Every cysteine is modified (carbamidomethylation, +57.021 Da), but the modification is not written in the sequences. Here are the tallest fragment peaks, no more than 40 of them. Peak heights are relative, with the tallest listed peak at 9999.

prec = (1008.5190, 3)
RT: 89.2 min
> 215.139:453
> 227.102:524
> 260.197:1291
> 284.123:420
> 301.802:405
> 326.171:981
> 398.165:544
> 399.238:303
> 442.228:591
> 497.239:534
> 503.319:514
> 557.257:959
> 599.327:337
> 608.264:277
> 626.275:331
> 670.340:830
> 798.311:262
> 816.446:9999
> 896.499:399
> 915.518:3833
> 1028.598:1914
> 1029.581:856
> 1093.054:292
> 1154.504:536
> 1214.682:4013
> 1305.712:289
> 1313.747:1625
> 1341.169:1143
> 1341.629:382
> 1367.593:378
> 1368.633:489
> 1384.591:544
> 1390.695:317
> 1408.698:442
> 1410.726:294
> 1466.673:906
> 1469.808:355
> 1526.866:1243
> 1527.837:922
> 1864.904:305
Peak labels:
260.197: y2
503.319: y4
816.446: y7
915.518: y8
1028.598: y9
1214.682: y10
1313.747: y11
1526.866: y14
215.139: b2
1384.591: b13
599.327: y10-NH3++
326.171: b3-H2O
227.102: int EP
284.123: int PEG
398.165: int PEGN
399.238: int VWL
442.228: int PTDK
557.257: int PTDKD
626.275: int PEGNVE
670.340: int PTDKDI
Putative peptide: LTEPEGNVEGDGWIGGVVWLVPTDKDIK - 0.90
Chemical formula: C137H211N33O44 | Precursor mass error: +2.1 ppm | Cleavages seen: 10 of 27 | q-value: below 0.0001 | Organism: Sordaria macrospora | Precursor neutral mass: 3022.535 Da

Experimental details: The analysed material came from Sordaria macrospora. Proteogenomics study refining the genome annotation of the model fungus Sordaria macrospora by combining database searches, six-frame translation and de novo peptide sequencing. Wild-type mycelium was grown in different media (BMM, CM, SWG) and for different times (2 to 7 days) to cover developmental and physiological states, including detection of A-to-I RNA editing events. Experimental condition: strain: R19027 (wild type); genotype: wild type; genome: PRJNA391581; material: mycelium; time: 7 days; medium: BMM liquid medium; method: trypsin digestion, pH 8. Protein cleavage by trypsin.